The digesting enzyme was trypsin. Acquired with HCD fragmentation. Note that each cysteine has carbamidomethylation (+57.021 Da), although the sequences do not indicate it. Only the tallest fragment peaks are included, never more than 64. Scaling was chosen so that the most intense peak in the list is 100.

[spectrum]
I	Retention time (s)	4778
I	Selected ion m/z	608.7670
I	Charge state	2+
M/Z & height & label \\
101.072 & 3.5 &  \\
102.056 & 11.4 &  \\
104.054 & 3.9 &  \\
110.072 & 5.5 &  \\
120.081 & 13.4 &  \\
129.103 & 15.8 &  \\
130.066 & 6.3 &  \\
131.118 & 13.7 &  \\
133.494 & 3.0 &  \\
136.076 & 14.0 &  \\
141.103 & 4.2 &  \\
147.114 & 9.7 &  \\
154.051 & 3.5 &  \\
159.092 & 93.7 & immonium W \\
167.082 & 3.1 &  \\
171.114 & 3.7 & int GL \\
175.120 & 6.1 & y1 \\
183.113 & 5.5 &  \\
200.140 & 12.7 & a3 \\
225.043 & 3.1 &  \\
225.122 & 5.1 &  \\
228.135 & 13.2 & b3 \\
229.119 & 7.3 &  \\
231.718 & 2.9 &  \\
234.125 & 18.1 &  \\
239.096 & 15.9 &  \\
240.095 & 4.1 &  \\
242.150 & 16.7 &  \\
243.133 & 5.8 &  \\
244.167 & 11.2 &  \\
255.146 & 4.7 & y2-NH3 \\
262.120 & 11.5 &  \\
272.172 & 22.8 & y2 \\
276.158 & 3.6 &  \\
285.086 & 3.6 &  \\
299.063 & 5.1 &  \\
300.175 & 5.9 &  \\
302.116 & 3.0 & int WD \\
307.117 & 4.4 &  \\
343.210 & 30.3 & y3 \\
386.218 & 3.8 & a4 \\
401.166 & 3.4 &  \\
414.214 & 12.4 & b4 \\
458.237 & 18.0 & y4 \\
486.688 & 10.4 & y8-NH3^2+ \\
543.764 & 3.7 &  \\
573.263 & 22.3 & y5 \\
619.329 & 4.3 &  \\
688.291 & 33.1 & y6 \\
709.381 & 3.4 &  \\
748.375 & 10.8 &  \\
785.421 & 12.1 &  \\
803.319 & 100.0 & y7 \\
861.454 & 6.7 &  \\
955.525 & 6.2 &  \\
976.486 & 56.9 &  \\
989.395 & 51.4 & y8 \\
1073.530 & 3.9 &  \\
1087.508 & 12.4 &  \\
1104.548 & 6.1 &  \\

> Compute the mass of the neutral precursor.
Taking the proton mass 1.00728 off the m/z and then multiplying by 2 gives 1215.519 Da.

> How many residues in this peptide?
11 amino acid residues.

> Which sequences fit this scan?
* GGLWDDDDAPR [0.99]

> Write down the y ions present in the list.
y1, y2, y3, y4, y5, y6, y7 and y8.